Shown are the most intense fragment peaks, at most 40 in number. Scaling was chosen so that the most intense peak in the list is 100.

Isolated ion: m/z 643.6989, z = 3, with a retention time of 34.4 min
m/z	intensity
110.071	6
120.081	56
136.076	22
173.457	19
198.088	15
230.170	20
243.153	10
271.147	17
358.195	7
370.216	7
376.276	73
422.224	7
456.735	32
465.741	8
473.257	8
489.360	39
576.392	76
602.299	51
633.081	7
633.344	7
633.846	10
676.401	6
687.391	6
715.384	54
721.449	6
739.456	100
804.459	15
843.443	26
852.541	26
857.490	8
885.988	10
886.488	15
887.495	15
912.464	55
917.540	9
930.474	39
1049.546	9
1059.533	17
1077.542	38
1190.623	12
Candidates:
- [TMT6plex]-NEEIQSFIYSLK[TMT6plex] (0.99)
Theoretical neutral mass: 1928.0661 Da; Mass error: +4.6 ppm; Intensity explained: 76%; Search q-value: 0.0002; Measured neutral mass: 1928.075 Da; Order taken from the database: N1-E2
Explained peaks: 376.28 [y1] | 489.36 [y2] | 576.39 [y3] | 739.46 [y4] | 852.54 [y5] | 473.26 [b2] | 602.30 [b3] | 715.38 [b4] | 843.44 [b5] | 930.47 [b6] | 1077.54 [b7] | 1190.62 [b8] | 721.45 [y4-H2O] | 912.46 [b6-H2O] | 1059.53 [b7-H2O] | 687.39 [a4] | 1049.55 [a7] | 120.08 [immonium F] | 136.08 [immonium Y] | 230.17 [tag ion]

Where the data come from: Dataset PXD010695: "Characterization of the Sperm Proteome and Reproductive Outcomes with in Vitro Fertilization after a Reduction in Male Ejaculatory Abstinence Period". Sample organism: Homo sapiens. Experimental condition: material: sperm from semen; clinical group: normal. Peptides were generated by digestion with trypsin. Peptides were fragmented with HCD and the spectra were recorded on Orbitrap Fusion.